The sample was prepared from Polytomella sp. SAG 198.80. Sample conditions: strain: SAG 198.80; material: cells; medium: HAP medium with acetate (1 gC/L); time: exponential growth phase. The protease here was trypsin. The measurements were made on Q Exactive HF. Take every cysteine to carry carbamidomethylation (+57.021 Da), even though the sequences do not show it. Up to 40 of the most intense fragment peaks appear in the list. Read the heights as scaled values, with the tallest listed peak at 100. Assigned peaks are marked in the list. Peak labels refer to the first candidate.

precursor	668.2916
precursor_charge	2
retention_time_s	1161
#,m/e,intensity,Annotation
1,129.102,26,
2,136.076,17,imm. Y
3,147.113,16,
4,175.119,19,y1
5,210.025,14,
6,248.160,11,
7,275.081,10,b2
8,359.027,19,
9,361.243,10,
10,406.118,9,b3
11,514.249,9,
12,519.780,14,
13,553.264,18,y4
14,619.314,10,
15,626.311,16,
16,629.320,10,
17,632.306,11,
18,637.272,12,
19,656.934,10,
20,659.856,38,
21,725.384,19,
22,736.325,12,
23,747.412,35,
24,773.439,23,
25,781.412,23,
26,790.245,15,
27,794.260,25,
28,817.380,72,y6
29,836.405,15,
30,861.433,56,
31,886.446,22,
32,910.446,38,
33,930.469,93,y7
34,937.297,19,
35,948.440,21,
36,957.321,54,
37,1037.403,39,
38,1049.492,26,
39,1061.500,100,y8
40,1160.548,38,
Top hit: NCMITYTNYR
How sure: 0.99
Runners-up: -
Formula: C56H86N16O18S2 | Theoretical neutral mass: 1334.5747 Da | Error: -4.6 ppm | Explained intensity: 32% | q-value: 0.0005 | Protein match: Squalene cyclase C-terminal domain-containing protein (PPAR00522_LOCUS6557, A0A7S0URT6) | Residues: 345-354 | Stretches of unproven order: N1-C2, T5-Y6, T7-Y9